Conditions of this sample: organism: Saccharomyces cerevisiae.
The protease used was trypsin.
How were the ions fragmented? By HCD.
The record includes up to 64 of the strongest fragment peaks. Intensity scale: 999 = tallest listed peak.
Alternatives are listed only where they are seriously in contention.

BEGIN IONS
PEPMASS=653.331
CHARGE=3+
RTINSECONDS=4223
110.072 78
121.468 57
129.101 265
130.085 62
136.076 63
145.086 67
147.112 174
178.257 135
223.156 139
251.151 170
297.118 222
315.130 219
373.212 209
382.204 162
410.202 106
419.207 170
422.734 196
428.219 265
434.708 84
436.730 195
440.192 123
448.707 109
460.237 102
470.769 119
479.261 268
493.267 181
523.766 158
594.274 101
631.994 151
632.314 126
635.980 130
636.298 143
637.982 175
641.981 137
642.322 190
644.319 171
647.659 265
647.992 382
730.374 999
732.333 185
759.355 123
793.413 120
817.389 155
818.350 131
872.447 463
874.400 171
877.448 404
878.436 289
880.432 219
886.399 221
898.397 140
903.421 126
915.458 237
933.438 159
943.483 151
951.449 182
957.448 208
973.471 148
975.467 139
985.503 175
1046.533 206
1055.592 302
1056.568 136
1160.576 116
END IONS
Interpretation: KKEEEIDIDVDDPAVSR
Conf.: 65%
Precursor neutral mass: 1956.971 Da
What each peak is: b2++ at 129.101, b7-NH3++ at 428.219, b7++ at 436.730, b8++ at 493.267, b5 at 644.319, precursor-NH3+++ at 647.659, precursor-NH3+++ M+1 at 647.992, y7 at 759.355, b7 at 872.447, y16++ at 915.458, y9 at 973.471, b8 at 985.503